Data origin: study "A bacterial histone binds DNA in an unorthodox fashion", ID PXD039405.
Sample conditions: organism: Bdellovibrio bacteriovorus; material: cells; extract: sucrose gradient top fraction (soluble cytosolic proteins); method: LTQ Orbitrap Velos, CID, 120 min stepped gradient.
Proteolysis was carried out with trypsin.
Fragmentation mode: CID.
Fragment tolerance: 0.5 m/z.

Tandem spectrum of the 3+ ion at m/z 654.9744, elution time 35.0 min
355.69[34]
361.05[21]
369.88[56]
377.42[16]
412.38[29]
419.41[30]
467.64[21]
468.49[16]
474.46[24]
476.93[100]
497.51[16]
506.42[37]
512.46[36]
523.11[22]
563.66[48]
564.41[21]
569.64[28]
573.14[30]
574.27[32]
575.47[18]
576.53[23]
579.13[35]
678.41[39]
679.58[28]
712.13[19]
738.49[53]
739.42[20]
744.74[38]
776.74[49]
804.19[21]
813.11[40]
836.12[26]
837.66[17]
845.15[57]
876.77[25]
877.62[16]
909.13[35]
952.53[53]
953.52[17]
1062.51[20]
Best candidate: ERLTTHVDAM(ox)DHEHQK (prob. 99%)
PTMs: oxidation on M10
Bonds covered: 9 of 15
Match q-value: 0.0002
Protein: Hemerythrin-like domain-containing protein (B9G79_01835, A0A1Z3N4Q9)
Protein's organism: Bdellovibrio bacteriovorus
Precursor neutral mass: 1961.901 Da
Order taken from the database: E1-H6, M10-D11
Peak annotations: 476.93: b8 2+, 845.15: b14 2+, 369.88: b6 2+, 952.53: b8, 738.49: b6, 776.74: b13 2+, 563.66: y9 2+ or b14 3+, 678.41: y5, 506.42: y8 2+, 512.46: b9 2+, 909.13: b15 2+, 419.41: b7 2+, 412.38: y3, 836.12: b14-H2O 2+, 739.42: b6 iso1, 712.13: b12 2+, 837.66: b7, 953.52: b8 iso1, 497.51: y8-H2O 2+